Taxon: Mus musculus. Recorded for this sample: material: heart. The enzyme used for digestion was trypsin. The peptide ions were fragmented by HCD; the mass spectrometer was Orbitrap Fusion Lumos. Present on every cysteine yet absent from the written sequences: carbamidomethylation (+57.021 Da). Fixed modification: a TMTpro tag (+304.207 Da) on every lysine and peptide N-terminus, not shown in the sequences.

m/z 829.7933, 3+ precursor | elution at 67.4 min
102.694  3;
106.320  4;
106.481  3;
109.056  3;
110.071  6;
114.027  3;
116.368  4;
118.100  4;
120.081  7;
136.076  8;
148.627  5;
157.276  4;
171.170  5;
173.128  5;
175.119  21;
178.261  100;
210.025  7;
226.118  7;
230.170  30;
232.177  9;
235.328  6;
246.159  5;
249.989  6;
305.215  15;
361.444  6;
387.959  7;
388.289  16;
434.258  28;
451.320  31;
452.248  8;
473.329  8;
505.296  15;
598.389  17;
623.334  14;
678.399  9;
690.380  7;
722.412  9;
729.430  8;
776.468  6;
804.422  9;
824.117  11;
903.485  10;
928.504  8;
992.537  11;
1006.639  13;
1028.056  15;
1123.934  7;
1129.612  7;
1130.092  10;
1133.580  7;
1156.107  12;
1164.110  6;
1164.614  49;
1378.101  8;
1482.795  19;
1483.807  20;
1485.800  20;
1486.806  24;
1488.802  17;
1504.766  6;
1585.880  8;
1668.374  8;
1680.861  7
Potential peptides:
1. EAQGNVTEAEKVFMVAR - almost certain
Modifications: only the fixed ones | Error: +5.3 ppm | Explained intensity: 23% | Cleavages seen: 11 of 16 | Protein's organism: Mus musculus | Order not shown by the fragments: Q3-G4, A9-K11, F13-V15
Ion assignments: Imm-F at 120.08, y1 at 175.12, y2 at 246.16, cleaved tag at 305.22, b1 at 434.26, b2 at 505.30, y5 at 623.33, b4 at 690.38, y6 at 722.41, b5 at 804.42, precursor-NH3^3 at 824.12, b6 at 903.49, b8 at 1133.58, y10 at 1483.81